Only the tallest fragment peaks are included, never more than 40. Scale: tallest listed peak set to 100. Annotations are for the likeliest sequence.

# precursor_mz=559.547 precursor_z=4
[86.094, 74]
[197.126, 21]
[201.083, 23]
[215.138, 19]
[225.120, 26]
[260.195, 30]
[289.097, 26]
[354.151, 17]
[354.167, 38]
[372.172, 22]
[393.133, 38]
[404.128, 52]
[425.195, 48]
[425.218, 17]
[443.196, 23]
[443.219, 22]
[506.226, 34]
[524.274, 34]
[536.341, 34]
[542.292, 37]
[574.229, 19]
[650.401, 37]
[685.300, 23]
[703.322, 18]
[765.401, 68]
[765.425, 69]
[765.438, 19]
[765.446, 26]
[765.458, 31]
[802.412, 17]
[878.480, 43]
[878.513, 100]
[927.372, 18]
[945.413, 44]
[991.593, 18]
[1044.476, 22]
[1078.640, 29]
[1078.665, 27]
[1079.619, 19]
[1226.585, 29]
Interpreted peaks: 260.195 = y2 +IK, 536.341 = y4 +YL, 650.401 = y5 +N, 765.425 = y6 +D, 878.513 = y7 +L, 991.593 = y8 +L, 1078.640 = y9 +S, 372.172 = b3 +ELE, 443.219 = b4 +A, 542.292 = b5 +V, 945.413 = b8 +C(cam)QD, 1044.476 = b9 +V, 225.120 = b2-H2O, 354.167 = b3-H2O, 425.195 = b4-H2O, 524.274 = b5-H2O, 927.372 = b8-H2O, 1226.585 = b11-H2O, 215.138 = a2, 404.128 = int. C(cam)QD, 506.226 = int. LDNY, 86.094 = Imm-L/I
First choice: ELEAVC(cam)QDVLSLLDNYLIK (near certain)
Mods: carbamidomethylation on C6
Molecular formula: C99H163N23O33S
Bonds covered: 12 of 18
Source protein: 14-3-3 protein gamma (YWHAG, P61981)
Organism: Homo sapiens
Residues the ladder does not order: E1-E3, C6-D8, Y16-L17, I18-K19

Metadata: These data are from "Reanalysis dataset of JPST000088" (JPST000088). The sample derives from Homo sapiens. The digesting enzyme was trypsin. MS/MS acquired on TripleTOF 5600.